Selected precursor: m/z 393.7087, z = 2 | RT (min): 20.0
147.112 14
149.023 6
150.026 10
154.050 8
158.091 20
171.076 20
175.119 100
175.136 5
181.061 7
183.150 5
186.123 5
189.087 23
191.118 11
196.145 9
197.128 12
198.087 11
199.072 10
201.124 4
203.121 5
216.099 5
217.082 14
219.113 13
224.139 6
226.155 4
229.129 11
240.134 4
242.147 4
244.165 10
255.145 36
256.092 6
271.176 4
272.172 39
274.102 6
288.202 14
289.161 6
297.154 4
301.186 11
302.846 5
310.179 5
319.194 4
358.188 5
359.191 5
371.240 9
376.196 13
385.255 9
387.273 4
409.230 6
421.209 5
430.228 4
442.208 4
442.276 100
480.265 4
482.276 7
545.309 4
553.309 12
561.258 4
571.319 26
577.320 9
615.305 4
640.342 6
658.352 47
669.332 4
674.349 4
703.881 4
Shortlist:
1. GASEGLPR: very strong
Elemental formula: C32H55N11O12
Calculated monoisotopic mass: 785.4032 Da
Precursor error: -0.4 ppm
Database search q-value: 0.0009
From protein: Retinoic acid-induced protein 1 (RAI1, Q7Z5J4)
Position in protein: 1047-1054
Taxon: Homo sapiens
Observed mass: 785.403 Da
Assignments:
- 158.091: y1-NH3
- 175.119: y1
- 189.087: int(SE-CO)
- 198.087: b3-H2O
- 199.072: int(SE-H2O)
- 216.099: b3
- 217.082: int(SE)
- 255.145: y2-NH3
- 256.092: int(SEG-H2O)
- 272.172: y2
- 274.102: int(SEG)
- 385.255: y3
- 442.276: y4
- 553.309: y5-H2O
- 571.319: y5
- 640.342: y6-H2O
- 658.352: y6

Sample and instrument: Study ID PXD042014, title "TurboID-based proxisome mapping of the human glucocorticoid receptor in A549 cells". Biological source: Homo sapiens. The protease used was trypsin. Acquisition details: instrument Q Exactive HF, fragmentation HCD.